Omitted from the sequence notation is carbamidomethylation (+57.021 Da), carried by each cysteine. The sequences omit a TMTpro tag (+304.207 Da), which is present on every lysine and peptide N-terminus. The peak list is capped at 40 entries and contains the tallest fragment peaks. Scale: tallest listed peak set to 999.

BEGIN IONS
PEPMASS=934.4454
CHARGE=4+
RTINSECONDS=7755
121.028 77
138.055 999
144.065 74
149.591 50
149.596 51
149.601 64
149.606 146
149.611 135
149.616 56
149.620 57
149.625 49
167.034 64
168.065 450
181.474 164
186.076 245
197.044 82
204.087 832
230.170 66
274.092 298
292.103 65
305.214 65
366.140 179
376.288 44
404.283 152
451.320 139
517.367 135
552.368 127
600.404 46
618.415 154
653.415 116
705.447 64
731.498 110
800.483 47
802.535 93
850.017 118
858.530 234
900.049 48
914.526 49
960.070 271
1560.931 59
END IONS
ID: VLTLANFTTK, glycosylated (about 2019 Da of glycan, composition uncertain) (0.90)
Precursor neutral mass: 3733.752 Da
Identified fragments:
m/z 138.055: oxonium HexNAc fragment
m/z 144.065: oxonium HexNAc fragment
m/z 168.065: oxonium HexNAc-2H2O
m/z 186.076: oxonium HexNAc-H2O
m/z 204.087: oxonium HexNAc
m/z 274.092: oxonium NeuAc-H2O
m/z 292.103: oxonium NeuAc
m/z 305.214: cleaved tag
m/z 366.140: oxonium HexHexNAc
m/z 376.288: a1
m/z 404.283: b1
m/z 451.320: y1
m/z 517.367: b2
m/z 552.368: y2
m/z 600.404: b3-H2O
m/z 618.415: b3
m/z 653.415: y3
m/z 731.498: b4
m/z 800.483: y4
m/z 802.535: b5
m/z 858.530: Y0++
m/z 914.526: y5
m/z 960.070: Y1++

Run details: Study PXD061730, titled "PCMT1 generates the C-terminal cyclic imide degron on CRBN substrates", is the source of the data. Organisms in this study: Homo sapiens and Mus musculus. Proteolysis: trypsin. Fragmentation by HCD; spectra measured on Orbitrap Eclipse.